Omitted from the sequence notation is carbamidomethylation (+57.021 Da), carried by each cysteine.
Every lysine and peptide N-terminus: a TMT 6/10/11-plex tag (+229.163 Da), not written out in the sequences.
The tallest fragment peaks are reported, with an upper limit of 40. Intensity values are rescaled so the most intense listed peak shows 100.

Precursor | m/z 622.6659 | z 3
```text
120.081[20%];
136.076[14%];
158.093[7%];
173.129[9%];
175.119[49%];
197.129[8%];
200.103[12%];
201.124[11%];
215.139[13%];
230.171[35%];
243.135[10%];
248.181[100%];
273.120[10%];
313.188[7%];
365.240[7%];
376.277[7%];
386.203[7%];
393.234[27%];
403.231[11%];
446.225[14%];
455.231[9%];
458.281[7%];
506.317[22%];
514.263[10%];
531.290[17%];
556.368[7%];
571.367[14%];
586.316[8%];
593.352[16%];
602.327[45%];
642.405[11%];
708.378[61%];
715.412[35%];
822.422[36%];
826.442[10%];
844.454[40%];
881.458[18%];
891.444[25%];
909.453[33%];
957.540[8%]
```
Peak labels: y1 175.12; y3 403.23; y4 531.29; y5 602.33; y6 715.41; y7 844.45; y8 957.54; b1 393.23; b2 506.32; b3 593.35; b4 708.38; b5 822.42; b6 909.45; y1-NH3 158.09; y2-NH3 273.12; y3-NH3 386.20; y4-NH3 514.26; y7-H2O 826.44; b6-H2O 891.44; a1 365.24; a6 881.46; int LS-CO 173.13; int AQ 200.10; int LS 201.12; int LE-CO 215.14; int LE 243.14; int LAQ 313.19; imm(Y) 136.08; tag ion 230.17
Candidates:
1. YLSDNSLELAQLDR (0.99)
Theoretical neutral mass: 1864.9733 Da
Mass error: +1.4 ppm
Explained intensity: 75%
Bond coverage: 12 of 13
Measured neutral mass: 1864.976 Da

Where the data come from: Organism of origin: Drosophila melanogaster. Sample conditions: extract: iPOND streptavidin pull-down of EdU-labelled nascent chromatin; multiplexed conditions: EdU pulse and thymidine chase replicates. Proteolysis: trypsin. How were the ions fragmented? By HCD.